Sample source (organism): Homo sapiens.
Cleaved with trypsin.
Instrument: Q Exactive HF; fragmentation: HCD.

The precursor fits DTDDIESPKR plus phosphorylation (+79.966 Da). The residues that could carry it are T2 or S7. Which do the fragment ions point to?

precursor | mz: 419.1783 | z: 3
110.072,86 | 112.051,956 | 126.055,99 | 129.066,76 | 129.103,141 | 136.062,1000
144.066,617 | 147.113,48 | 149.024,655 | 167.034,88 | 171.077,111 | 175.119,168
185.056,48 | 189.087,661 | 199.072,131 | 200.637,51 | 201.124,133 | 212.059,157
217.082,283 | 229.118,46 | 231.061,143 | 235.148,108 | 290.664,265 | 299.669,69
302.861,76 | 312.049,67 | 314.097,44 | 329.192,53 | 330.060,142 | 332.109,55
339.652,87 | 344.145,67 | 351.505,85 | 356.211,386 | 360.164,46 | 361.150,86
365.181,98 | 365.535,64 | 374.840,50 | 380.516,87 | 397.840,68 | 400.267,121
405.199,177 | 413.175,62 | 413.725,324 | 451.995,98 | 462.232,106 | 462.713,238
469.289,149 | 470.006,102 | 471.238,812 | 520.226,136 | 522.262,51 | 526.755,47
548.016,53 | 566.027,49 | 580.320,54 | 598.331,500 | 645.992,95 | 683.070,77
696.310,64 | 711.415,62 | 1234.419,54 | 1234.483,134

S7, not T2, is consistent with b2 at 217.082, y6(2+) at 405.199 and y7(2+) at 462.713. The modification lies on S7, hence DTDDIES(+79.97)PKR.

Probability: 0.99
Annotation: y1 +R (175.119), y3 +PK (400.267), y3(2+) (200.637), y5 +ES(+79.97) (696.310), y6(2+) +I (405.199), y7(2+) +D (462.713), y8(2+) +D (520.226), b2 +DT (217.082), b3 +D (332.109), y4-H3PO4 (469.289), y4-H3PO4(2+) (235.148), y5-H3PO4 (598.331), y5-H3PO4(2+) (299.669), y5-H2O(2+) (339.652), y6-H3PO4 (711.415), y6-H3PO4(2+) (356.211), y7-H3PO4(2+) (413.725), y8-H3PO4(2+) (471.238), b2-H2O (199.072), b3-H2O (314.097), a2 (189.087), precursor-H2O(3+) (413.175), int DI-CO (201.124), int DI (229.118), int DD (231.061), int DDI (344.145)